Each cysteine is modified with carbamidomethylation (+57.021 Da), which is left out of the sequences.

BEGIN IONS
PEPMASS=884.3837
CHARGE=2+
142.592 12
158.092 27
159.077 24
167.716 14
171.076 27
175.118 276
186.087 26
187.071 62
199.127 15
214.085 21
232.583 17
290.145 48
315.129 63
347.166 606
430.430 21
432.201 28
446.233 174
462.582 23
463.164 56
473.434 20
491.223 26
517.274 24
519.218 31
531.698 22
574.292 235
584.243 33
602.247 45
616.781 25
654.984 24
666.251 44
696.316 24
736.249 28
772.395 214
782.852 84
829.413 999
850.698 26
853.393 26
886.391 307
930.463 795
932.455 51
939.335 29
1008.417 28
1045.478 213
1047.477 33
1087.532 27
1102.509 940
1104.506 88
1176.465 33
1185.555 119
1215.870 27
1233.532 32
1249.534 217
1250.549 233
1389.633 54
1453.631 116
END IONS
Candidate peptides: {"GEQGFM[Oxidation]GN[Deamidated]TGPTGAVGDR": 0.99}
Chemical formula: C71H110N22O29S | Monoisotopic mass: 1766.7530 Da | Mass error: -0.1 ppm | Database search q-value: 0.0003 | Protein's organism: Homo sapiens | Neutral mass: 1766.753 Da
Peak identities: 829.413 (y9) | 1102.509 (y12) | 930.463 (y10) | 347.166 (y3) | 175.118 (y1) | 574.292 (y6) | 1249.534 (y13) | 772.395 (y8) | 1045.478 (y11) | 446.233 (y4) | 1453.631 (y15) | 315.129 (b3) | 187.071 (b2) | 1389.633 (y15-CH4SO) | 290.145 (y2) | 666.251 (b6) | 1176.465 (b12-H2O) | 519.218 (b5) | 158.092 (y1-NH3) | 186.087 (internal QG) | 491.223 (a5) | 517.274 (y5) | 159.077 (a2)

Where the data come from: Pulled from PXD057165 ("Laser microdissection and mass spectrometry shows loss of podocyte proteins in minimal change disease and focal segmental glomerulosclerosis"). Organism: Homo sapiens. Proteolytic enzyme: trypsin. Analysis was carried out on Q Exactive.